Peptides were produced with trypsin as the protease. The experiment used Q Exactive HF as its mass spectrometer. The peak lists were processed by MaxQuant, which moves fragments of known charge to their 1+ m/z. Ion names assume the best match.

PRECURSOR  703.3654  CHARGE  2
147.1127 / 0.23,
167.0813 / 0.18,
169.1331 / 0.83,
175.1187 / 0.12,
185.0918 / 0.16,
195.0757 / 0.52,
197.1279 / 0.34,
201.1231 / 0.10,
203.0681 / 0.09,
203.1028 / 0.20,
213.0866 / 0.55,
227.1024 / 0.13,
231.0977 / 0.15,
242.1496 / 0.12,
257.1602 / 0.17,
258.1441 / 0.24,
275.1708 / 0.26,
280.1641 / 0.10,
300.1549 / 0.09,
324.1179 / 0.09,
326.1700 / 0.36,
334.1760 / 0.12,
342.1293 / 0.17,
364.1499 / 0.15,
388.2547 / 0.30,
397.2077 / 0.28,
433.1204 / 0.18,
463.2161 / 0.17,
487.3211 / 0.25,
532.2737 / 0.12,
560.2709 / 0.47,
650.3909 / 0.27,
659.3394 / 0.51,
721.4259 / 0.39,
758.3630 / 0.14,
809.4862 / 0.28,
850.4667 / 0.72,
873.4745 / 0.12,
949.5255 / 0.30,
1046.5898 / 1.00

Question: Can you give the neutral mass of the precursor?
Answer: 1404.716 Da, the result of (m/z minus 1.00728) times 2.

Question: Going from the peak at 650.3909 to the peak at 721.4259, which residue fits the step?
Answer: The two peaks differ by 71.0350; this matches alanine (A), residue mass 71.0371.

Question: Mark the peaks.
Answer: 147.1127 = y1+ +K, 275.1708 = y2+ +Q, 388.2547 = y3+ +I, 487.3211 = y4+ +V, 650.3909 = y5+ +Y, 721.4259 = y6+ +A, 850.4667 = y7+ +E, 949.5255 = y8+ +V, 1046.5898 = y9+ +P, 231.0977 = b2+ +ET, 257.1602 = y2-H2O+, 258.1441 = y2-NH3+, 213.0866 = b2-H2O+, 342.1293 = b3-H2O+, 203.1028 = a2+, 169.1331 = PV-CO internal, 197.1279 = PV internal, 227.1024 = EP internal, 242.1496 = IQ internal, 300.1549 = VEA internal, 326.1700 = EPV internal, 334.1760 = AYV internal, 364.1499 = EAY internal, 397.2077 = PVEA internal, 463.2161 = VEAY internal, 560.2709 = PVEAY internal, 659.3394 = PVEAYV internal

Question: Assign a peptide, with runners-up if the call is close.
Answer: ETEPVEAYVIQK, near certain